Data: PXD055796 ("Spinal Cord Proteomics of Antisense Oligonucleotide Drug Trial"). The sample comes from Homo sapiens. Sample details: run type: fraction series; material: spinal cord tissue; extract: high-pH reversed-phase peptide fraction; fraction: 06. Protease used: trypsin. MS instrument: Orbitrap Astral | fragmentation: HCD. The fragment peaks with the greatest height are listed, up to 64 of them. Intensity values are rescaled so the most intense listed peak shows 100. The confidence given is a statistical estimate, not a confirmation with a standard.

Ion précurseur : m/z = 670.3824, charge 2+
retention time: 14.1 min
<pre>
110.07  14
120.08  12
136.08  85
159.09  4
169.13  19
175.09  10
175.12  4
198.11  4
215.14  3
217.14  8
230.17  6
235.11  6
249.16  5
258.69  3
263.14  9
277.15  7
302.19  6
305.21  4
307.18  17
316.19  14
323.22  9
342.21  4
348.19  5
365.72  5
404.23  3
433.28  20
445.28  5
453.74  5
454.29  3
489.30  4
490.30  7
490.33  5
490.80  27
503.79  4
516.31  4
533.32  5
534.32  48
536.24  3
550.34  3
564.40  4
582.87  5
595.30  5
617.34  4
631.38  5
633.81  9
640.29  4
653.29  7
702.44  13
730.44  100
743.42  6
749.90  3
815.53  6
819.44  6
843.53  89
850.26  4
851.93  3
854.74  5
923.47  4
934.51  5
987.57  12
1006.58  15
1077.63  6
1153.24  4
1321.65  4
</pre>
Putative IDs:
1. [TMTpro]-QTPVLYAML (confidence 0.99)
PTMs: a TMTpro tag on the N-terminus | Theoretical neutral mass: 1338.7542 Da | Intensity explained: 58% | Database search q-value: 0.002 | Termini: one end was not made by the enzyme
Marked peaks:
136.08 → imm Y
235.11 → YA internal
249.16 → LY-CO internal
263.14 → y(2)
277.15 → LY internal
305.21 → cleaved tag
348.19 → LYA internal
433.28 → b(1)
516.31 → b(2)-H2O
534.32 → b(2)
631.38 → b(3)
702.44 → a(4)
730.44 → b(4)
815.53 → a(5)
843.53 → b(5)
1006.58 → b(6)
1077.63 → b(7)